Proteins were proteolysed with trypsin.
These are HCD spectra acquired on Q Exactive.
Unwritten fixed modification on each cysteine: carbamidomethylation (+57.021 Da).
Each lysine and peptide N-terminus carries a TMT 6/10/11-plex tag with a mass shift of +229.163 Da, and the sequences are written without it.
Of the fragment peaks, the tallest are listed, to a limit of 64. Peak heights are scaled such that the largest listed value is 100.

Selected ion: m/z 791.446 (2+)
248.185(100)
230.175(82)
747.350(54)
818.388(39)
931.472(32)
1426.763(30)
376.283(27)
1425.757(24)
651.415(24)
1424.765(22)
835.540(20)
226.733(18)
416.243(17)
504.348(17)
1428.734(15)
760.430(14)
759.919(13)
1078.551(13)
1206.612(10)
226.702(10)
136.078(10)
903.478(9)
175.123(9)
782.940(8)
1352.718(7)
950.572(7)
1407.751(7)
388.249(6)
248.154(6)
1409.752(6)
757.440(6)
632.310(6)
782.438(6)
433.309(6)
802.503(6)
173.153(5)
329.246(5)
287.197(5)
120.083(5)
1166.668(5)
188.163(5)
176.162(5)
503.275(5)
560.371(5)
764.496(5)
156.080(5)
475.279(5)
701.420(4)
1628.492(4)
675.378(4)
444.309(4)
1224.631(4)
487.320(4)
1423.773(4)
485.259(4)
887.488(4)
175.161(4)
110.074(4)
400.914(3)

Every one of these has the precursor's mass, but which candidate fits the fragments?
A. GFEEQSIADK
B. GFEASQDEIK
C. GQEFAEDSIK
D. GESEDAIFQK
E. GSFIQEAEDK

Choose D, GESEDAIFQK.

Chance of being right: 0.99
Fragment matches: 120.08 [F immonium] | 230.18 [tag ion] | 287.20 [b1] | 376.28 [y1] | 388.25 [a2] | 416.24 [b2] | 475.28 [a3] | 485.26 [b3-18] | 487.32 [y2-17] | 503.28 [b3] | 504.35 [y2] | 651.42 [y3] | 747.35 [b5] | 764.50 [y4] | 782.44 [precursor-18^2+] | 782.94 [precursor-17^2+] | 818.39 [b6] | 835.54 [y5] | 903.48 [a7] | 931.47 [b7] | 950.57 [y6] | 1078.55 [b8] | 1206.61 [b9]